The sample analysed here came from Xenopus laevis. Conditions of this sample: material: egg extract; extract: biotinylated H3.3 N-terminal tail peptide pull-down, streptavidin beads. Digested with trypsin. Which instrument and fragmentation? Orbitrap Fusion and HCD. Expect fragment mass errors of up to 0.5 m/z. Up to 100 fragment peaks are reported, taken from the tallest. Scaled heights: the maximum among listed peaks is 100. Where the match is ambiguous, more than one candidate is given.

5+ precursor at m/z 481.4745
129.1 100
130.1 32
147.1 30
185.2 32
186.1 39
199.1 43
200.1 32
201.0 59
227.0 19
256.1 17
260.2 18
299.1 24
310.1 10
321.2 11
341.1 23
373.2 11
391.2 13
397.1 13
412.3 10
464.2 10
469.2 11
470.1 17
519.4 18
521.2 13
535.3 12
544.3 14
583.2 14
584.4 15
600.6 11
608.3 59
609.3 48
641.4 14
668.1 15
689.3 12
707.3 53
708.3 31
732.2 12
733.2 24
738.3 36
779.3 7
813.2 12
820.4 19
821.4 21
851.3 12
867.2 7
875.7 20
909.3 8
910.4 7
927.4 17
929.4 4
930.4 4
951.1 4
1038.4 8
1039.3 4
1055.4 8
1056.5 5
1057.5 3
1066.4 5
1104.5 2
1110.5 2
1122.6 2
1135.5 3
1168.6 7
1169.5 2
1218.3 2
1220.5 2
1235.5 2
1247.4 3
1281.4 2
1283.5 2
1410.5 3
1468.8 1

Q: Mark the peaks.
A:
- y1+, 147.1
- y2+, 260.2
- y3+, 373.2
- y5+, 641.4
- y5++, 321.2
- y8+, 927.4
- y8++, 464.2
- y9+, 1055.4
- y10+, 1168.6
- y15+++, 584.4
- y19++, 1110.5
- b2+, 185.2
- b3+, 299.1
- b4+, 412.3
- b10+, 1122.6
- y1-H2O+, 129.1
- y9+ isotope, 1056.5
- y10+ isotope, 1169.5

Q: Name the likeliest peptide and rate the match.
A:
  IANLLKPDKEIIQNGDHMIIK | 99%

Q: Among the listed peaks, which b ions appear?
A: b2, b3, b4 and b10.

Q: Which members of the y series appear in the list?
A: y1, y2, y3, y5, y8, y9, y10, y15 and y19.

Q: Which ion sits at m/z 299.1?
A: The peak at m/z 299.1 belongs to b3+, i.e. the first 3 residues (IAN), charge 1+.